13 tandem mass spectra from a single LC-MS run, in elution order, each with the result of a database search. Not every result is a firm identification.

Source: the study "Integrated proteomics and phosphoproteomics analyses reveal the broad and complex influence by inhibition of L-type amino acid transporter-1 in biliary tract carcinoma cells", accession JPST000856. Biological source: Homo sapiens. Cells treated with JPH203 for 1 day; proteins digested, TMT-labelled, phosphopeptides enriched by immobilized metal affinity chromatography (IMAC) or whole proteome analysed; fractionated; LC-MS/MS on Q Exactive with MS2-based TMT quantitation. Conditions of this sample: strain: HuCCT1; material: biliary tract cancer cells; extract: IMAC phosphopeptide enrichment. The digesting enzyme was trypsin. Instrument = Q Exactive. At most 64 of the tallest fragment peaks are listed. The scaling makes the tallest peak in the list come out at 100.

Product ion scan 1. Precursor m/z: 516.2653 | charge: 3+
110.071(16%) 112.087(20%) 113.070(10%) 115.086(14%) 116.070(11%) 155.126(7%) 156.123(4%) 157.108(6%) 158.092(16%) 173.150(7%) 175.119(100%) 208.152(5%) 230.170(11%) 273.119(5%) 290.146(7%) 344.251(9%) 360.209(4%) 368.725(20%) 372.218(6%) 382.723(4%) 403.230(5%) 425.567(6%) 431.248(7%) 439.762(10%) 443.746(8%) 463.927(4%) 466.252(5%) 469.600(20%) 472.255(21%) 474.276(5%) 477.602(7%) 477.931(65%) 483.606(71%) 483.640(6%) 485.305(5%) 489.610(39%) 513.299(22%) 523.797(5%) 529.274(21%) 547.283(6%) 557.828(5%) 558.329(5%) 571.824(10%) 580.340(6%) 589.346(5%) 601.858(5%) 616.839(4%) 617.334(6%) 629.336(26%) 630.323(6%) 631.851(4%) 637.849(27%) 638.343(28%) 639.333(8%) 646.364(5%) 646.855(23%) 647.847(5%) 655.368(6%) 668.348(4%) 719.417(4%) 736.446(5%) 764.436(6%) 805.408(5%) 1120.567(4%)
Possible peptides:
1) (+229.16)-RGSPHRGS(+79.97)LDR (confidence 99%)
Bonds covered: 4 of 10
Explained peaks: imm(H) (110.071), imm(R-NH3) (112.087), y1-H2O (157.108), y1-NH3 (158.092), y1 (175.119), tag ion (230.170), y2-NH3 (273.119), y2 (290.146), b5(2+) (382.723), y3 (403.230), y4-H3PO4 (472.255), precursor-H3PO4(3+) (483.606), b3-NH3 (513.299), b8-H3PO4(2+) (523.797), y5-H3PO4 (529.274), b9-H3PO4(2+) (580.340), b10-H3PO4(2+) (637.849), a5 (736.446), b5 (764.436)

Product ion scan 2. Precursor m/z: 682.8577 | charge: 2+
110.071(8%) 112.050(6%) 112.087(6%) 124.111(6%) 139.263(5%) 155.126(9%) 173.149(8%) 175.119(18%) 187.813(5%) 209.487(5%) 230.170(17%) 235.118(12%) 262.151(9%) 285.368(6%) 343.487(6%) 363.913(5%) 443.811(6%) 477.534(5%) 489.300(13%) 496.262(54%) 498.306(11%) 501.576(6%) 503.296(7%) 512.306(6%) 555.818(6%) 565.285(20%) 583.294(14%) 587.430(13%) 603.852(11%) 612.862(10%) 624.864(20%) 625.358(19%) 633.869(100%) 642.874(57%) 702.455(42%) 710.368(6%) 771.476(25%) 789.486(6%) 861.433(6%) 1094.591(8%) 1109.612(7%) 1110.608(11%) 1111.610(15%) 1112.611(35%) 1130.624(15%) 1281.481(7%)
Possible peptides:
1) (+229.16)-K(+229.16)DS(+79.97)PHSR (confidence 99%)
Bonds covered: 5 of 6 | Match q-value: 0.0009
Explained peaks: imm(H) (110.071), imm(R-NH3) (112.087), y1 (175.119), tag ion (230.170), internal-PH (235.118), y2 (262.151), y4 (496.262), b5-H3PO4(2+) (503.296), y5-H3PO4 (565.285), b1 (587.430), precursor-H3PO4(2+) (633.869), b2 (702.455), b3-H3PO4 (771.476)

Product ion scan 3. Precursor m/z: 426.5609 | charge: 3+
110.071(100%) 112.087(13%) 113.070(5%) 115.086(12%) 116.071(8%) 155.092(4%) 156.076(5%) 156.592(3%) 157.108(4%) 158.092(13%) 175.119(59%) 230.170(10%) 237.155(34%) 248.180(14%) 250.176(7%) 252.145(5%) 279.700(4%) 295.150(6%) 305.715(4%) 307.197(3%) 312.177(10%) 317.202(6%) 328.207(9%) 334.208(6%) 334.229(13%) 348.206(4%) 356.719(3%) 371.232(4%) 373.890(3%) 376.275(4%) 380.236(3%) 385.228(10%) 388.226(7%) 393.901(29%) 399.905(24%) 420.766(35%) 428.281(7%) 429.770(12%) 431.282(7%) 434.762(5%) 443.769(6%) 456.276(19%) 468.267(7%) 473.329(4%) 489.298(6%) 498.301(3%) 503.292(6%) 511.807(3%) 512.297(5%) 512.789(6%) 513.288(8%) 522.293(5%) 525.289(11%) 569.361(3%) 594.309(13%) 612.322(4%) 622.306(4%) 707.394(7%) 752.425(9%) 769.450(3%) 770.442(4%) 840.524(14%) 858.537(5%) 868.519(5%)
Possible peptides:
1) (+229.16)-SRLS(+79.97)GGVHR (confidence 99%)
Bonds covered: 6 of 8 | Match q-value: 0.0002
Explained peaks: imm(H) (110.071), imm(R-NH3) (112.087), y2(2+) (156.592), y1-H2O (157.108), y1-NH3 (158.092), y1 (175.119), tag ion (230.170), b2(2+) (237.155), y2-NH3 (295.150), y2 (312.177), b1 (317.202), b4-H3PO4(2+) (328.207), b5-H3PO4(2+) (356.719), b6-H3PO4(2+) (385.228), precursor-H3PO4(3+) (393.901), b7-H3PO4(2+) (434.762), b2-NH3 (456.276), y4 (468.267), b8-H3PO4(2+) (503.292), y5 (525.289), b3-NH3 (569.361), y6-H3PO4 (594.309), y7-H3PO4 (707.394), b6-H3PO4 (769.450), b7-H3PO4 (868.519)

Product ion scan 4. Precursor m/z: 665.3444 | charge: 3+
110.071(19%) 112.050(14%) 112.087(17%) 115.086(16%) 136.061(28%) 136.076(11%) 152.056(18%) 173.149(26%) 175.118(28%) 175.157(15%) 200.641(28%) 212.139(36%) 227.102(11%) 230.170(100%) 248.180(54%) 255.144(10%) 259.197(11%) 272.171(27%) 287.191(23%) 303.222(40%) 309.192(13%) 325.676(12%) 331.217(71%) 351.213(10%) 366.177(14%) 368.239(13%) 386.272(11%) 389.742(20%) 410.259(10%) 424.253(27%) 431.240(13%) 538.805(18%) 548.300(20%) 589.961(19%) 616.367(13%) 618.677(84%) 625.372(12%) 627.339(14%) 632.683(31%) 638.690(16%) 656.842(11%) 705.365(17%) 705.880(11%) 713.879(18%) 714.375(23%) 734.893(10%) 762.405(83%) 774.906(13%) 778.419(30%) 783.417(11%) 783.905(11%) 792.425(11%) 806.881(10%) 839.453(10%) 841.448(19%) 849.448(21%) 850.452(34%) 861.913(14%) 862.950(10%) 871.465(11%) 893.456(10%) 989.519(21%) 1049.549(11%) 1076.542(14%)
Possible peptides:
1) (+229.16)-TPPPRS(+79.97)PNPSPERPR (confidence 80%)
2) (+229.16)-TPPPRSPNPS(+79.97)PERPR (confidence 10%)
Localization is not certain.
Explained peaks for the leading candidate: imm(R-NH3) (112.087), y1 (175.118), tag ion (230.170), y2-NH3 (255.144), y2 (272.171), a1 (303.222), b1 (331.217), internal-PPR (351.213), b5(2+) (389.742), b2-H2O (410.259), b6-H3PO4(2+) (424.253), precursor-H3PO4(3+) (632.683), b12-H3PO4(2+) (734.893), y14-H3PO4(2+) (783.417), y9 (1049.549)

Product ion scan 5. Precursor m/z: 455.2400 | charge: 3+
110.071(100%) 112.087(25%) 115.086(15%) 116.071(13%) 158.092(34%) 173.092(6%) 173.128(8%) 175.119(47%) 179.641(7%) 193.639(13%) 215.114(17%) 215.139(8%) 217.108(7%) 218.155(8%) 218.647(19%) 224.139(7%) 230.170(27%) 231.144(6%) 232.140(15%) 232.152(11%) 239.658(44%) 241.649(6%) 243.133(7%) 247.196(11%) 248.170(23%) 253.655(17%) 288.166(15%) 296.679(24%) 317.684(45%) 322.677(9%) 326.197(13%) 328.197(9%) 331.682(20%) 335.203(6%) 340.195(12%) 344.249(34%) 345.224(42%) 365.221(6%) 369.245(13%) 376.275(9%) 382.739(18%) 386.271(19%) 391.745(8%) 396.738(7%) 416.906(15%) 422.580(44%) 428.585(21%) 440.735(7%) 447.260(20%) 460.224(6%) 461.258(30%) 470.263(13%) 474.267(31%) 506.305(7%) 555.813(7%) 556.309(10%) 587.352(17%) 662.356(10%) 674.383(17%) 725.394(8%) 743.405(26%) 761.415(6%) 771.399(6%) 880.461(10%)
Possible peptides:
1) (+229.16)-RHS(+79.97)SLELGR (confidence 98%)
Bonds covered: 7 of 8 | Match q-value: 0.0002
Explained peaks: imm(H) (110.071), imm(R-NH3) (112.087), y1-NH3 (158.092), y1 (175.119), b1(2+) (193.639), y2-NH3 (215.114), internal-LE-CO (215.139), tag ion (230.170), y2 (232.140), internal-LE (243.133), b2-NH3(2+) (253.655), b3-H3PO4(2+) (296.679), y3-NH3 (328.197), b4-H3PO4(2+) (340.195), y3 (345.224), b1 (386.271), b5-H3PO4(2+) (396.738), precursor-H3PO4(3+) (422.580), y8-H3PO4(2+) (440.735), b6-H3PO4(2+) (461.258), y4 (474.267), b2-NH3 (506.305), y5 (587.352), y6 (674.383), y7-H3PO4 (743.405), y8-H3PO4 (880.461)

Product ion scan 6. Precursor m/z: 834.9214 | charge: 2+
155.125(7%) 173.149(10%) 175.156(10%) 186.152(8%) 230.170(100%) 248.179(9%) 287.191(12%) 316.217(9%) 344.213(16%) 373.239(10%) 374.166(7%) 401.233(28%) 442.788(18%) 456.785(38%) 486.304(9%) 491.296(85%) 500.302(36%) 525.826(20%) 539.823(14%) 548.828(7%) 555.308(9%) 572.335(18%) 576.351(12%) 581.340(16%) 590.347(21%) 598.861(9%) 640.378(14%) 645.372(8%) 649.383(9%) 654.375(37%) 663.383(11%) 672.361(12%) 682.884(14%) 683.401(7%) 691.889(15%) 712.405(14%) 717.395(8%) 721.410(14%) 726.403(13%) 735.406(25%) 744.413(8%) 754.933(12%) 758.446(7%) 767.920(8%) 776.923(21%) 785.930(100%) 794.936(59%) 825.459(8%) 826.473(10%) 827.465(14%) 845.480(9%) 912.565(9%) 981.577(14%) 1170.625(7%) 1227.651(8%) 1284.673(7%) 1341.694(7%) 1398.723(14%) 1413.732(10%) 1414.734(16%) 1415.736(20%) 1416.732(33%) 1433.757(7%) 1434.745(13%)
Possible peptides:
1) (+229.16)-GGGPGK(+229.16)S(+79.97)PTQGST (confidence 70%)
2) (+229.16)-GGGPGK(+229.16)SPT(+79.97)QGST (confidence 25%)
Localization is not certain.
Explained peaks for the leading candidate: tag ion (230.170), b1 (287.191), a2 (316.217), b2 (344.213), a3 (373.239), y4-H2O (374.166), b3 (401.233), b6(2+) (456.785), b7-H3PO4(2+) (491.296), b8-H3PO4(2+) (539.823), b5 (555.308), b9-H3PO4(2+) (590.347), b10-H3PO4(2+) (654.375), b11-H3PO4(2+) (682.884), b12-H3PO4(2+) (726.403), precursor-H3PO4(2+) (785.930), b6 (912.565), b7-H3PO4 (981.577), y10-H3PO4 (1170.625), y11-H3PO4 (1227.651), y12-H3PO4 (1284.673)

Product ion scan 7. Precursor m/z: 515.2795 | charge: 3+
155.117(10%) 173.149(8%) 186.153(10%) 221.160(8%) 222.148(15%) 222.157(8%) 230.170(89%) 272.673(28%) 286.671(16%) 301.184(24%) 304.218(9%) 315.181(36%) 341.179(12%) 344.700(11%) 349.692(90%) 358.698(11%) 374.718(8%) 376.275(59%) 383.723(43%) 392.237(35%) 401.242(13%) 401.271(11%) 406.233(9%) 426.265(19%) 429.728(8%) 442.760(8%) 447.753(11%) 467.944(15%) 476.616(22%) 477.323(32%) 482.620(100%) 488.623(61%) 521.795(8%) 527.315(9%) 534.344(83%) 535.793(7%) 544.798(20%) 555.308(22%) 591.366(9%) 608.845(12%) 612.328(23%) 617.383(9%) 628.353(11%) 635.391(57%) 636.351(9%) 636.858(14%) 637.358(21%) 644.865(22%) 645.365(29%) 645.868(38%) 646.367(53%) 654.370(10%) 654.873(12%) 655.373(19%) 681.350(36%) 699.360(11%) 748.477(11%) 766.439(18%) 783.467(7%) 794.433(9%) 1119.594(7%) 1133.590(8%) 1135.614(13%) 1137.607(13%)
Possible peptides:
1) (+229.16)-GREGS(+79.97)LTGTK(+229.16) (confidence 99%)
Bonds covered: 8 of 9
Explained peaks: b2(2+) (222.148), tag ion (230.170), b3(2+) (286.671), b4(2+) (315.181), b5-H3PO4(2+) (349.692), y1 (376.275), b6-H3PO4(2+) (406.233), b2-NH3 (426.265), y2 (477.323), precursor-H3PO4(3+) (482.620), y3 (534.344), b9-H3PO4(2+) (535.793), b3-NH3 (555.308), b4-NH3 (612.328), y4-H2O (617.383), y4 (635.391), y5 (748.477)

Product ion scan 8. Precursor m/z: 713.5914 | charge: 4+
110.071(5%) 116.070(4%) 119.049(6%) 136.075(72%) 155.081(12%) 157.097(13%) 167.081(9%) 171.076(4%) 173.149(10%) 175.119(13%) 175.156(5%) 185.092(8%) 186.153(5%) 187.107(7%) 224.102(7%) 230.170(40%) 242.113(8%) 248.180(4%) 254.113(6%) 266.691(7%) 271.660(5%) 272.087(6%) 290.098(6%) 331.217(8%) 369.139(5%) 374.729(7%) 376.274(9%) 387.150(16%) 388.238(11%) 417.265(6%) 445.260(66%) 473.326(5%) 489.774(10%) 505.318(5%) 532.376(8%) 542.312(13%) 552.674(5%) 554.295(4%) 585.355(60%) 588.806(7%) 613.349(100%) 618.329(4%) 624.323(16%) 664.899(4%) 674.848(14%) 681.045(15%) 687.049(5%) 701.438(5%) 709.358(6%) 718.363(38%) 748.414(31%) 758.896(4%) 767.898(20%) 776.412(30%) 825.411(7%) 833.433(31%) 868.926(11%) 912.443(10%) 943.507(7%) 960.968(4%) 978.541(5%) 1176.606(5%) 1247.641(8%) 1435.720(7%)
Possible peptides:
1) (+229.16)-TGGPAYGPSSDVSTAS(+79.97)ETESEK(+229.16)R (confidence 99%)
Bonds covered: 12 of 22
Explained peaks: imm(Y) (136.075), internal-GP (155.081), internal-PS-CO (157.097), internal-PS-H2O (167.081), y1 (175.119), internal-PS (185.092), internal-VS (187.107), internal-GPS-H2O (224.102), tag ion (230.170), internal-GPS (242.113), y2(2+) (266.691), internal-SSD-H2O (272.087), internal-SSD (290.098), b1 (331.217), y4(2+) (374.729), internal-PSSD (387.150), b2 (388.238), a3 (417.265), b3 (445.260), y6(2+) (489.774), y2 (532.376), b4 (542.312), y7(2+) (554.295), a5 (585.355), y8-H3PO4(2+) (588.806), b5 (613.349), y9-H3PO4(2+) (624.323), y10-H3PO4(2+) (674.848), y11-H3PO4(2+) (718.363), a6 (748.414), y12-H3PO4(2+) (767.898), b6 (776.412), y13-H3PO4(2+) (825.411), b7 (833.433), y14-H3PO4(2+) (868.926), y15-H3PO4(2+) (912.443), y16-H3PO4(2+) (960.968), y6 (978.541), y8-H3PO4 (1176.606), y9-H3PO4 (1247.641), y11-H3PO4 (1435.720)

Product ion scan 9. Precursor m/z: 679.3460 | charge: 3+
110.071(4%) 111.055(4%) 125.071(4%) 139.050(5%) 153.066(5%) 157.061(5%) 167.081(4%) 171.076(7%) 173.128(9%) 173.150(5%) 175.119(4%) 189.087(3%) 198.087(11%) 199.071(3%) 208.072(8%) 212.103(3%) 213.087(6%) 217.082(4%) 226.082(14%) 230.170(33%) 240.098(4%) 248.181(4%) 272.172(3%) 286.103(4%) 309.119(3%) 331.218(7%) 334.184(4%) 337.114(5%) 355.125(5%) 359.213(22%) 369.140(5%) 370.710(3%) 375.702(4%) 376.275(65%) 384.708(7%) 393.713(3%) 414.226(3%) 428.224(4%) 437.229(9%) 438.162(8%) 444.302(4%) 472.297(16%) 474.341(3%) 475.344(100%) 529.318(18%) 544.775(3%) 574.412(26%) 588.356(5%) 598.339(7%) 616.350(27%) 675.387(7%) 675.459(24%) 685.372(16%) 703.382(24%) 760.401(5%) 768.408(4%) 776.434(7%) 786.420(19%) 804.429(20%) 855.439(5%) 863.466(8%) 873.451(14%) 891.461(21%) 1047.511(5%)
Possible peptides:
1) (+229.16)-EIGSSTSSS(+79.97)SETVVK(+229.16) (confidence 55%)
2) (+229.16)-EIGSSTSS(+79.97)SSETVVK(+229.16) (confidence 20%)
3) (+229.16)-EIGSSTSSSS(+79.97)ETVVK(+229.16) (confidence 15%)
4) (+229.16)-EIGSSTS(+79.97)SSSETVVK(+229.16) (confidence 5%)
Localization is not certain.
Explained peaks for the leading candidate: internal-ST-H2O (171.076), internal-ST (189.087), internal-SE-H2O (199.071), internal-SE (217.082), tag ion (230.170), a1 (331.218), b1 (359.213), y1 (376.275), a2 (444.302), b2 (472.297), y2 (475.344), b3 (529.318), y3 (574.412), a4 (588.356), b4-H2O (598.339), b4 (616.350), a5 (675.387), y4 (675.459), b5-H2O (685.372), b5 (703.382), a6 (776.434), b6-H2O (786.420), b6 (804.429), a7 (863.466), b7-H2O (873.451), b7 (891.461), b9-H3PO4 (1047.511)

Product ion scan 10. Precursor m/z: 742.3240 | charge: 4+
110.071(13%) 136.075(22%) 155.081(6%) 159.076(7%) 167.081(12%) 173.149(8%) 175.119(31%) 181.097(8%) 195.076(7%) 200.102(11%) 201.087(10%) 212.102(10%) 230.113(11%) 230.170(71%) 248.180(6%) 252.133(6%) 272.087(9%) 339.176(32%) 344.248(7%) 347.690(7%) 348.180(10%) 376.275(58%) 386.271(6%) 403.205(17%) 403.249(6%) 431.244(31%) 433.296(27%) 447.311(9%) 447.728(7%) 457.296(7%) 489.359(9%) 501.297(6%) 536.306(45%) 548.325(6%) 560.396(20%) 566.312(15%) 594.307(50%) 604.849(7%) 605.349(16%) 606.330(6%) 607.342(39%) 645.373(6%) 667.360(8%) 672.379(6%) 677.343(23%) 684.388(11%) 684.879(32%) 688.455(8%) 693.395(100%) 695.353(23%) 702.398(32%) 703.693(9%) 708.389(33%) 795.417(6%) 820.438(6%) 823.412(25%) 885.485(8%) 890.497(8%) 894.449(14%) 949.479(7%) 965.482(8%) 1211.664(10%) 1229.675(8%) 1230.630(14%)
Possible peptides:
1) (+229.16)-GGSYTQAAS(+79.97)SDSAQGSDVS(+79.97)LTAC(+57.02)K(+229.16) (confidence 15%)
2) (+229.16)-GGSYTQAASSDSAQGS(+79.97)DVS(+79.97)LTAC(+57.02)K(+229.16) (confidence 15%)
3) (+229.16)-GGSYTQAASS(+79.97)DSAQGSDVS(+79.97)LTAC(+57.02)K(+229.16) (confidence 15%)
4) (+229.16)-GGSYTQAASSDS(+79.97)AQGSDVS(+79.97)LTAC(+57.02)K(+229.16) (confidence 15%)
5) anything else (confidence 40%)
Localization is not certain.
Explained peaks for the leading candidate: imm(Y) (136.075), tag ion (230.170), y1 (376.275), a3 (403.249), b3 (431.244), y2 (536.306), a4 (566.312), b4 (594.307), y3 (607.342), a5 (667.360), b5-H2O (677.343), b5 (695.353), y4 (708.389), a6 (795.417), b6 (823.412), y6-H3PO4 (890.497), b7 (894.449), b8 (965.482)

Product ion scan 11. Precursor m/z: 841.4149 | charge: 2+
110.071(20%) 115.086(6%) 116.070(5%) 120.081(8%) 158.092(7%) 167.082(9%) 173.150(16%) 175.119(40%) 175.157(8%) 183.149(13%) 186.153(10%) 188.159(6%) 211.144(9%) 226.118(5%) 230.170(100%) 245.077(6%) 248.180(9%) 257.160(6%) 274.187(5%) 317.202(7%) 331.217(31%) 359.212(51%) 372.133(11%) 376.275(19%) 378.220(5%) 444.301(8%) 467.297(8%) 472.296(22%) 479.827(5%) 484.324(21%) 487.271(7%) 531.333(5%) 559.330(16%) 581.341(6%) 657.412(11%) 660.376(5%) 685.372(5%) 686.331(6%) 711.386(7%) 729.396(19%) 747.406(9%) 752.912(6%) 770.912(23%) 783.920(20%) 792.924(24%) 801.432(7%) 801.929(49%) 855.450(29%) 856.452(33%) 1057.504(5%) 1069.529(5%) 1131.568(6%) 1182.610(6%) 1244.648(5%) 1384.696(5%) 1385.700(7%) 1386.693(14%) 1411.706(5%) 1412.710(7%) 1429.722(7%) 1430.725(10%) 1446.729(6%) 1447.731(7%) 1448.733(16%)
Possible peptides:
1) (+229.16)-ELSTS(+79.97)PC(+57.02)NPIVR (confidence 98%)
Bonds covered: 8 of 11 | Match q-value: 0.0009
Explained peaks: y1-NH3 (158.092), y1 (175.119), tag ion (230.170), y2-NH3 (257.160), y2 (274.187), a1 (331.217), b1 (359.212), internal-PC(+57.02)N (372.133), a2 (444.301), y4-NH3 (467.297), b2 (472.296), y4 (484.324), a3 (531.333), b3 (559.330), y5-NH3 (581.341), b4 (660.376), b5-H3PO4 (729.396), y7 (855.450)

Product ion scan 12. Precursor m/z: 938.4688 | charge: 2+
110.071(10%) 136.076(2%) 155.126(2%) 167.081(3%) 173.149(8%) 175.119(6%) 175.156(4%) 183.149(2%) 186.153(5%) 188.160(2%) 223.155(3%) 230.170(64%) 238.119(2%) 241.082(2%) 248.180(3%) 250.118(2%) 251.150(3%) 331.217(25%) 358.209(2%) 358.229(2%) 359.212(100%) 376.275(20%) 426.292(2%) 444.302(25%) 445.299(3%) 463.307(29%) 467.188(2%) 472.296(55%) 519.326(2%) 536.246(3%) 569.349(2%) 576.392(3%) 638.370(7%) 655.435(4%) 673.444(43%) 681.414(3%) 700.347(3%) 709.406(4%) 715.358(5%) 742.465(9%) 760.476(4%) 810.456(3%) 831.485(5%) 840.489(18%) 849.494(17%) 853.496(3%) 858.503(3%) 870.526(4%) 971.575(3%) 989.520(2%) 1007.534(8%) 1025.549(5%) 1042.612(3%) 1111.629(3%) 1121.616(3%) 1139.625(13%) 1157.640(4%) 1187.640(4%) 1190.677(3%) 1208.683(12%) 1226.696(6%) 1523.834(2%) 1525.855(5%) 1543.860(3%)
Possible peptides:
1) (+229.16)-EIPS(+79.97)ATQS(+79.97)PISK(+229.16) (confidence 98%)
Bonds covered: 7 of 11
Explained peaks: tag ion (230.170), a1 (331.217), b1 (359.212), y1 (376.275), a2 (444.302), y2-H2O (445.299), y2 (463.307), b2 (472.296), b3 (569.349), y3 (576.392), b4-H3PO4 (638.370), y4-H2O (655.435), y4 (673.444), b5-H3PO4 (709.406), y5-H3PO4 (742.465), b6-H3PO4 (810.456), y6-H3PO4 (870.526), y7-H3PO4 (971.575), y8-H3PO4 (1042.612)

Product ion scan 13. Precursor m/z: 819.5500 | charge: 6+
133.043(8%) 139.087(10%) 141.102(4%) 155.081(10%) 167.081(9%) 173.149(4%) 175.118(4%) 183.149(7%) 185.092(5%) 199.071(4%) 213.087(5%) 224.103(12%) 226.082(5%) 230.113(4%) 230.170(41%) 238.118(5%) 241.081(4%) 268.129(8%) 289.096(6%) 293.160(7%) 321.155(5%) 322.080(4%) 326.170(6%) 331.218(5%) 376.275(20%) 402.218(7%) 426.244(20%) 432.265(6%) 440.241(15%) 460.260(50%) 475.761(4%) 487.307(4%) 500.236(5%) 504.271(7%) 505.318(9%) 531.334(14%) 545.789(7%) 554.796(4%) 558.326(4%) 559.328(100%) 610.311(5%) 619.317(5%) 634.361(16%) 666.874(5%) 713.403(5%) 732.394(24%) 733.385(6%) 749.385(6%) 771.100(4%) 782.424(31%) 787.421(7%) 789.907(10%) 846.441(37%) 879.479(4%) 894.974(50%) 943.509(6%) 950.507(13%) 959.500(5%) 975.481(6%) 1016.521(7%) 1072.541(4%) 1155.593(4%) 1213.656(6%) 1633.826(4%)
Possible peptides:
1) (+229.16)-TEVPGS(+79.97)PAGTEGNC(+57.02)QEATGPSTVDTQNEPLDMK(+229.16)EPDEEK(+229.16) (confidence 99%)
Bonds covered: 16 of 38 | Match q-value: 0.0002
Explained peaks: imm(C(cam)) (133.043), internal-PG (155.081), internal-PS-H2O (167.081), internal-PS (185.092), internal-PD (213.087), internal-TQ (230.113), tag ion (230.170), internal-C(+57.02)Q (289.096), internal-PGS(+79.97) (322.080), internal-EVP (326.170), b1 (331.218), y1 (376.275), a2 (432.265), b2 (460.260), y2-H2O (487.307), internal-PSTVD (500.236), y2 (505.318), a3 (531.334), b3 (559.328), y3 (634.361), y7(2+) (666.874), b5 (713.403), y8(2+) (732.394), y4 (749.385), b6-H3PO4 (782.424), y9(2+) (789.907), y5 (846.441), b7-H3PO4 (879.479), y11(2+) (894.974), internal-PLDMK(+229.16)E (943.509), b8-H3PO4 (950.507), y12(2+) (959.500), y6 (975.481), y13(2+) (1016.521)